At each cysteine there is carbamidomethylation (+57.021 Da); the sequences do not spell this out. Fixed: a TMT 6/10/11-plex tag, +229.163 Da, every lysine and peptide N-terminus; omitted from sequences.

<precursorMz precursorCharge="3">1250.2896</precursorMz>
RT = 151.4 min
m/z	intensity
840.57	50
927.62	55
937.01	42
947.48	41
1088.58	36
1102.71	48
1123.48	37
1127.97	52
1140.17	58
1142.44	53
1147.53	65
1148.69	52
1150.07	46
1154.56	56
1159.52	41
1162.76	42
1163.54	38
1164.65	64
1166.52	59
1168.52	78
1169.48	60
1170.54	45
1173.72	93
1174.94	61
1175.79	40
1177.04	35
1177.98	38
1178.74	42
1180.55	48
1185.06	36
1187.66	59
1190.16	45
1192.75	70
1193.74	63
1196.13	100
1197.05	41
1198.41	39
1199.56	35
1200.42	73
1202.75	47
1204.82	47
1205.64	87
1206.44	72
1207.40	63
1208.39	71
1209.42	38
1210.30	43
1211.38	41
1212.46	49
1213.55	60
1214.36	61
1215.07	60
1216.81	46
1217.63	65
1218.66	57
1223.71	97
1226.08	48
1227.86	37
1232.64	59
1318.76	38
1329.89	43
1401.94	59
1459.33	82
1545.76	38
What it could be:
1. ESSPSDDSITSPLSEDSQAGAEGVFVSPNKPR [probable, 90%]
Mods: only the fixed ones
Calculated mass: 3747.8481 Da
Matched intensity: 19%
Bond coverage: 9 of 31
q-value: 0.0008
Precursor neutral mass: 3747.847 Da
Residues the ladder does not order: E1-D6, S8-I9, T10-L13, S14-D16, S17-E22, G23-V24, F25-V26, P28-R32
Matched peaks: y5+ at 840.57; y6+ at 927.62; y16++ at 937.01; b7+ at 947.48; y19++ at 1102.71; b9+ at 1147.53; b9+ isotope at 1148.69; y8+ at 1173.72; y10+ at 1329.89; y25++ at 1401.94; y26++ at 1459.33; b13+ at 1545.76

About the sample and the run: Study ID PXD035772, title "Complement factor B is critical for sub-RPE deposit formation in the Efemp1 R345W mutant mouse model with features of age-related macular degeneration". The biological material was derived from Mus musculus. The study tests whether alternative complement pathway factor B (Cfb) is needed for sub-RPE deposit formation in Efemp1 R345W knock-in mice, a model with features of age-related macular degeneration. Eye proteomes from aged mice of different genotypes were compared by TMT11 multiplexed quantitative proteomics. All runs are fractions of one pooled labelled sample. Protease: trypsin. The spectra come from Orbitrap Fusion Lumos, and fragmentation was by CID. Fragments were measured at unit resolution, so match them within 0.5 m/z.